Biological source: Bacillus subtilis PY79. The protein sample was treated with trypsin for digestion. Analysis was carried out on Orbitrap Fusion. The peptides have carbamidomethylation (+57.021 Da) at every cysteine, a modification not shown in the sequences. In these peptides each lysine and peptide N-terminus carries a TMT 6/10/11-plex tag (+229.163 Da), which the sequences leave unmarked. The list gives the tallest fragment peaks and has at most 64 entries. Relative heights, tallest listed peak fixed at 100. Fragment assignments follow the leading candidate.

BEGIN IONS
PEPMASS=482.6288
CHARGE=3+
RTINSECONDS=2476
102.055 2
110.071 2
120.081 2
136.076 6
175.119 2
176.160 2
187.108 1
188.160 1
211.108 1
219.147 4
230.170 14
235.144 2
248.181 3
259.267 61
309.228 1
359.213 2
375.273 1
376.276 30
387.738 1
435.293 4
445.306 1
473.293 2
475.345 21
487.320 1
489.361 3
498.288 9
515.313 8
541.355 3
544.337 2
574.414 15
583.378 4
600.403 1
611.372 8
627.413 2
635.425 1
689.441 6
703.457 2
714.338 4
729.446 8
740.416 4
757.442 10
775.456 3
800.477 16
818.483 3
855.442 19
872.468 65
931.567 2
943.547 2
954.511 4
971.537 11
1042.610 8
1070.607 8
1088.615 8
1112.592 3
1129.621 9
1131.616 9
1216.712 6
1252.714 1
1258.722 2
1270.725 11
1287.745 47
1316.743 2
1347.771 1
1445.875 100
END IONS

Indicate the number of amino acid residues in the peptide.
Residues: 8.

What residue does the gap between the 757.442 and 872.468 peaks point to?
A difference of 115.026 is observed; it matches aspartate (D), residue mass 115.027.

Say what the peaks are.
y1 376.276
y2 475.345
y3 574.414
y4 689.441
y5 818.483
y6 931.567
y7²⁺ 544.337
b1 359.213
b2 515.313
b4 757.442
b5 872.468
b6 971.537
b7 1070.607
y5-H2O 800.477
b2-NH3 498.288
b3-NH3 611.372
b4-NH3 740.416
b5-NH3 855.442
b6-NH3 954.511
a2 487.320
a3 600.403
a4 729.446
a6 943.547
a7 1042.610
precursor 1445.875
E immonium 102.055
intact tag 230.170

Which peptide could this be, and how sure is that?
#1 ERIEDVVK | almost certain, 99%

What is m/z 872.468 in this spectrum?
For m/z 872.468, the assignment is b5: the first 5 residues (ERIED), charge 1+.

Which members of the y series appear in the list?
y1, y2, y3, y4, y5, y6 and y7.

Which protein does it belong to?
N-acetyldiaminopimelate deacetylase (ykuR, O34916), residues 262 to 269.

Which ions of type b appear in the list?
b1, b2, b4, b5, b6 and b7.